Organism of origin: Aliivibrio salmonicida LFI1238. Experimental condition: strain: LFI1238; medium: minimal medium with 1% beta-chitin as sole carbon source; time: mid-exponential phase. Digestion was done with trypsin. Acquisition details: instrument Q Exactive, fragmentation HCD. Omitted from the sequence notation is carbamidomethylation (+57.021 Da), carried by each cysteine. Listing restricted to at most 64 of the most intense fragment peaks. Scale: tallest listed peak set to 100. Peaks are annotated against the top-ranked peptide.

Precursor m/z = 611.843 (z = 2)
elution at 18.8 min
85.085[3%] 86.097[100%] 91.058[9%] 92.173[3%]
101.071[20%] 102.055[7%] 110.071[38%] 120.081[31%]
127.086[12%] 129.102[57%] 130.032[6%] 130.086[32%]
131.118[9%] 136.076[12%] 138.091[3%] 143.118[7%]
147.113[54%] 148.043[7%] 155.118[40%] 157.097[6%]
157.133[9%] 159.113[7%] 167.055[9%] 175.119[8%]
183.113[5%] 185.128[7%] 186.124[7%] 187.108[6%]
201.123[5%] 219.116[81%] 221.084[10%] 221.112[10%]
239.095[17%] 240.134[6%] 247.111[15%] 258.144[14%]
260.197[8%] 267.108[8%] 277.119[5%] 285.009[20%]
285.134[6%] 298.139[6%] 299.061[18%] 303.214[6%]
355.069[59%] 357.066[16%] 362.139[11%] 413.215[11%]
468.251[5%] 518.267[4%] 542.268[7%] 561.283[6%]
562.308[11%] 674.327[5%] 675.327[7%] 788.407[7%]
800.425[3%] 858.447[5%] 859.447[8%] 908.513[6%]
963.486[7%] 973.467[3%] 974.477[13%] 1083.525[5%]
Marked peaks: [(86.097, "L/I immonium"), (129.102, "y1-H2O"), (147.113, "y1"), (130.086, "y1-NH3"), (101.071, "Q immonium"), (136.076, "Y immonium"), (562.308, "y9^2+"), (260.197, "y2"), (159.113, "a2"), (963.486, "b8"), (102.055, "E immonium"), (187.108, "b2"), (908.513, "y7"), (298.139, "b3-NH3"), (800.425, "b7")]
Best hit: VSQSLREYIK
Match confidence: 99%
PTMs: none
Chemical formula: C54H91N15O17
Monoisotopic mass: 1221.6717 Da
Explained intensity: 35%
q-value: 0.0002
Organism: Aliivibrio salmonicida
Measured neutral mass: 1221.671 Da
Residues whose order the peaks leave open: S4-E7
Likely interfering peptide: M(+15.99)VDALNFHEK [z=2] - b2 247.111, b3 362.139, y3 413.215, y5 674.327, y7 858.447, y8 973.467